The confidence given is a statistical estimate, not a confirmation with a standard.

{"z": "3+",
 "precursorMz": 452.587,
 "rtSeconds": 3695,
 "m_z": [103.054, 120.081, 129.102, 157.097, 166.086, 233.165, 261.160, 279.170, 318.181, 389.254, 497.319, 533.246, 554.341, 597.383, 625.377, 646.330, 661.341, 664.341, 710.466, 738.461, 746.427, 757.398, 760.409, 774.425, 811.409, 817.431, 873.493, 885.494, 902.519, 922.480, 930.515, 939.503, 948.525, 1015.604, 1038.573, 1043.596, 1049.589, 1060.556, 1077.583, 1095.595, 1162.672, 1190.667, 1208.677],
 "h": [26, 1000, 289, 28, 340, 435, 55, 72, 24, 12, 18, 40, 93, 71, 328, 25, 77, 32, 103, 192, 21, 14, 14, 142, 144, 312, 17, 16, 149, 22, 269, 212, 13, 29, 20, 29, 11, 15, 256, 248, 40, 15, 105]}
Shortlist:
- FIGVKFRNDLF, probability 99%
Explained intensity: 64%
Backbone bonds with an ion: 8 of 10
From protein: C-C chemokine receptor type 7 (CCR7, P32248)
Position in protein: 328-338
Species: Homo sapiens
Stretches of unproven order: R7-D9
Labelled peaks:
| m/z | ion |
|---|---|
| 166.086 | y1 |
| 279.170 | y2 |
| 664.341 | y5 |
| 811.409 | y6 |
| 939.503 | y7 |
| 1038.573 | y8 |
| 1095.595 | y9 |
| 1208.677 | y10 |
| 261.160 | b2 |
| 318.181 | b3 |
| 1077.583 | b9 |
| 1190.667 | b10 |
| 646.330 | y5-H2O |
| 922.480 | y7-NH3 |
| 1060.556 | b9-NH3 |
| 233.165 | a2 |
| 1049.589 | a9 |
| 1162.672 | a10 |
| 129.102 | int GV-CO |
| 157.097 | int GV |
| 533.246 | int FRND |
| 120.081 | immonium F |

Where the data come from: The study's record names Homo sapiens and Human immunodeficiency virus 1. Experimental condition: strain: CD4.221-C*12:02; material: B lymphoblastoid cells; treatment: HIV-1 NL4-3 PolV472A infection; genotype: virus Pol V472A mutant; time: 3 days post infection; extract: HLA class I peptides (W6/32 immunoprecipitation); fraction: even fraction pool. Protease digestion: not performed. The experiment used Q Exactive HF as its mass spectrometer.